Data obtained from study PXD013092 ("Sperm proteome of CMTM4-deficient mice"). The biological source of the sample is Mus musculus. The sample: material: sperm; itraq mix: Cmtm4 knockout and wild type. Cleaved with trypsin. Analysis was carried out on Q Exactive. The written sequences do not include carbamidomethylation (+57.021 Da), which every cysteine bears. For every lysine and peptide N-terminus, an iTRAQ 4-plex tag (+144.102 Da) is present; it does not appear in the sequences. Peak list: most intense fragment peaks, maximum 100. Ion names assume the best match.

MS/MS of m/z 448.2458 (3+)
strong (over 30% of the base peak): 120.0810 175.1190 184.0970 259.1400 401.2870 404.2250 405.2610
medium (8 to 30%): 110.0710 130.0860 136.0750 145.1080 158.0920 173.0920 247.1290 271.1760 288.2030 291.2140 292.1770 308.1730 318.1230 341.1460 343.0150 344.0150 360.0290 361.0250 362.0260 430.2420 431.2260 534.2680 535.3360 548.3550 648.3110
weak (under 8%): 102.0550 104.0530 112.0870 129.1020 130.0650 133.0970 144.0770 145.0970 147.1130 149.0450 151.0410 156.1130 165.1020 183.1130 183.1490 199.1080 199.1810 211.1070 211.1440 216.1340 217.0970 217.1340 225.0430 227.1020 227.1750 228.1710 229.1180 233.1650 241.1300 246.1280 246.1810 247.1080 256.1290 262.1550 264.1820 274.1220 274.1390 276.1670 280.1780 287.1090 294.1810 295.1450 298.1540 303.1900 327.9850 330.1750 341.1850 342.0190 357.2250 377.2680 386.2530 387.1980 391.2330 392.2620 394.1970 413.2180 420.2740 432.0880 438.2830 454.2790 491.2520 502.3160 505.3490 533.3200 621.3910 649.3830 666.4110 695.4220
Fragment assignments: E immonium = 102.0550 | R-NH3 immonium = 112.0870 | F immonium = 120.0810 | Y immonium = 136.0750 | tag ion = 145.1080 | y(1)-NH3 = 158.0920 | y(1) = 175.1190 | y(2)-NH3 = 271.1760 | a(1) = 280.1780 | y(2) = 288.2030 | b(1) = 308.1730 | internal-PEN = 341.1460 | y(3) = 401.2870 | b(3) = 534.2680 | y(4) = 548.3550 | b(4) = 648.3110 | y(5) = 695.4220
Best candidate: YPENFFLLR
Confidence: very strong, 99%
PTMs: only the fixed ones | Monoisotopic mass: 1341.7203 Da | Precursor error: -3.5 ppm | Explained intensity: 38%